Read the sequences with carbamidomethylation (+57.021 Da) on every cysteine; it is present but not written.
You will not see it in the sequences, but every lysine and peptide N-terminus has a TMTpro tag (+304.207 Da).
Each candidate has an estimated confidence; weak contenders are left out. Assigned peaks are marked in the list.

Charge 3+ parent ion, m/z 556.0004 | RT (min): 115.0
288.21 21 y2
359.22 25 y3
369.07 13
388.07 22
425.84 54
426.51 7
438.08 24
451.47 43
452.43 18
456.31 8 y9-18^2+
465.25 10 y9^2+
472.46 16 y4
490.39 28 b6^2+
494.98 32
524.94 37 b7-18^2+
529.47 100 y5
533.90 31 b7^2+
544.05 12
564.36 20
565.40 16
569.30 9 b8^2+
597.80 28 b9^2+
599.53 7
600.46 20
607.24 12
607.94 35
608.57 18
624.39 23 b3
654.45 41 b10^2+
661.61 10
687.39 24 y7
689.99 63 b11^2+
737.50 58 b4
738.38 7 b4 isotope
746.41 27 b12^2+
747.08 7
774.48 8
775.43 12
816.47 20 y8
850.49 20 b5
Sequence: YGVLLESAGIALR
Certainty: 0.99
Mods: only the fixed ones
Formula: C70[13C]7H129N17[15N]2O21
Theoretical neutral mass: 1664.9786 Da
Precursor mass error: +0.5 ppm
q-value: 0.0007
Source protein: Thioredoxin-dependent peroxide reductase, mitochondrial (Prdx3, P20108)
Protein positions: 173-185
Measured neutral mass: 1664.979 Da

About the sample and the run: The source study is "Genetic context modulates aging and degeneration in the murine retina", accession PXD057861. Organism of origin: Mus musculus. Recorded for this sample: material: retina; mixed conditions: nine mouse strains at 4, 12 and 18 months, both sexes, plus pooled carrier channel. The protease here was trypsin. MS/MS on Orbitrap Eclipse, fragmentation by CID. Fragment m/z values are accurate only to about 0.5.